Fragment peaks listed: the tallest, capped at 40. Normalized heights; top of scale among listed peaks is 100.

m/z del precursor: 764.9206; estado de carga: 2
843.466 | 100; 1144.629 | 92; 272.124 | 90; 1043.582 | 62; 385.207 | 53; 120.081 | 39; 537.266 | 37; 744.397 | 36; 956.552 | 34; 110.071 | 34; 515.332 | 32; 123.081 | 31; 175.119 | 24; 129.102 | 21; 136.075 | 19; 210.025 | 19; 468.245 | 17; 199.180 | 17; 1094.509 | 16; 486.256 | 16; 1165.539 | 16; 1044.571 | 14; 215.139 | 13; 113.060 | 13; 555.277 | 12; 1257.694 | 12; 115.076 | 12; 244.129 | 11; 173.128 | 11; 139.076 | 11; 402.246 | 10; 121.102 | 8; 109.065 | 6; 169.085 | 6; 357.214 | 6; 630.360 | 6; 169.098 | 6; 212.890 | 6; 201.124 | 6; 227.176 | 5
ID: (+43.01)-DIITSIVNDLNIR (prob. 99%)
Chemical formula: C65H113N19O23
Calculated monoisotopic mass: 1527.8257 Da
Error: +0.6 ppm
Protein's organism: Homo sapiens
Precursor neutral mass: 1527.827 Da
Annotation:
843.466 | 100 <y(7)>; 1144.629 | 92 <y(10)>; 272.124 | 90 <b(2)>; 1043.582 | 62 <y(9)>; 385.207 | 53 <b(3)>; 120.081 | 39 <?>; 537.266 | 37 <?>; 744.397 | 36 <y(6)>; 956.552 | 34 <y(8)>; 110.071 | 34 <?>; 515.332 | 32 <y(4)>; 123.081 | 31 <?>; 175.119 | 24 <y(1)>; 129.102 | 21 <?>; 136.075 | 19 <?>; 210.025 | 19 <?>; 468.245 | 17 <b(4)-H2O>; 199.180 | 17 <II-CO internal>; 1094.509 | 16 <?>; 486.256 | 16 <b(4)>; 1165.539 | 16 <?>; 1044.571 | 14 <?>; 215.139 | 13 <IT internal>; 113.060 | 13 <?>; 555.277 | 12 <b(5)-H2O>; 1257.694 | 12 <?>; 115.076 | 12 <?>; 244.129 | 11 <a(2)>; 173.128 | 11 <SI-CO internal>; 139.076 | 11 <?>; 402.246 | 10 <y(3)>; 121.102 | 8 <?>; 109.065 | 6 <?>; 169.085 | 6 <?>; 357.214 | 6 <a(3)>; 630.360 | 6 <y(5)>; 169.098 | 6 <?>; 212.890 | 6 <?>; 201.124 | 6 <SI internal>; 227.176 | 5 <II internal>

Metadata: Sample from Homo sapiens. Proteomic comparison of early stage (IA/IB) lung adenocarcinoma tumor tissue with matched adjacent non-malignant lung tissue from current or former smokers, 38 paired samples. Each sample was analysed in triplicate LC-MS/MS runs in randomized blocks; proteins were related to clinicopathological variables and survival. Experimental condition: material: lung tissue; clinical group: adjacent non-malignant lung tissue; method: nanoLC-MS/MS, Q Exactive Plus, data-dependent, label-free. The proteins had been digested by trypsin. Fragmentation | HCD.